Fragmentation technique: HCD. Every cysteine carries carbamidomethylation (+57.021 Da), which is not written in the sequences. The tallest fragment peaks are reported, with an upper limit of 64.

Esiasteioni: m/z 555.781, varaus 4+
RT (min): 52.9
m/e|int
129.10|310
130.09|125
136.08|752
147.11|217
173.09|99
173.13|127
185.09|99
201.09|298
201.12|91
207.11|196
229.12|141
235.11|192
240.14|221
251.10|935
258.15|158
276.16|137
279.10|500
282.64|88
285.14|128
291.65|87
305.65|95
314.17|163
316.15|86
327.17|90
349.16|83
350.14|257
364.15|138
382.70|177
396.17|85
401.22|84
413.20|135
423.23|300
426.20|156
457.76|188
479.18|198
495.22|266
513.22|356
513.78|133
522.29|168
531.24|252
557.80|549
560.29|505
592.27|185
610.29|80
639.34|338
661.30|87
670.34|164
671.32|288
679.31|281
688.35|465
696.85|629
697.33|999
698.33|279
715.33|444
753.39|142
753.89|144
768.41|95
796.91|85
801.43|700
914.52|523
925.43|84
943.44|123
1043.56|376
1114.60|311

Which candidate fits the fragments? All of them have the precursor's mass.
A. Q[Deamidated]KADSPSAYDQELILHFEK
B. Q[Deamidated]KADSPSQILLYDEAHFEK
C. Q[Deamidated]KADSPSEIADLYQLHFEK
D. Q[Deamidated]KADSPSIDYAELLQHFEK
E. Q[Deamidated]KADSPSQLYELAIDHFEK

Candidate D, Q[Deamidated]KADSPSIDYAELLQHFEK. For the b and y ions, the match counts are 9 for A, 9 for B, 11 for C, 21 for D and 9 for E.

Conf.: confident, 99%
Assigned peaks: 251.10 is internal DY-CO | 136.08 is imm Y | 801.43 is y6 | 696.85 is y11 2+ | 557.80 is y9 2+ | 914.52 is y7 | 560.29 is y4 | 279.10 is internal DY | 688.35 is y5 | 715.33 is b7 | 1043.56 is y8 | 639.34 is y10 2+ | 1114.60 is y9 | 129.10 is y1-H2O | 423.23 is y3 | 201.09 is internal AE | 671.32 is y5-NH3 | 350.14 is internal DYA | 531.24 is b5 | 240.14 is b2-H2O | 147.11 is y1 | 479.18 is internal DYAE | 207.11 is internal YA-CO | 235.11 is internal YA | 457.76 is y7 2+ | 522.29 is y8 2+ | 670.34 is y5-H2O | 314.17 is internal AEL | 258.15 is b2 | 426.20 is b4-H2O | 753.89 is y12 2+ M+1 | 753.39 is y12 2+ | 229.12 is internal ID | 364.15 is internal YAE | 276.16 is y2 | 413.20 is internal PSID | 285.14 is internal HF | 173.13 is internal SI-CO | 130.09 is y1-NH3 | 943.44 is b9 | 173.09 is internal AE-CO | 185.09 is internal SP | 305.65 is b6-H2O 2+ | 201.12 is internal SI | 316.15 is internal SID | 796.91 is y13 2+ | 401.22 is y6 2+ | 925.43 is b9-H2O | 349.16 is b7-H2O 2+ | 610.29 is b6-H2O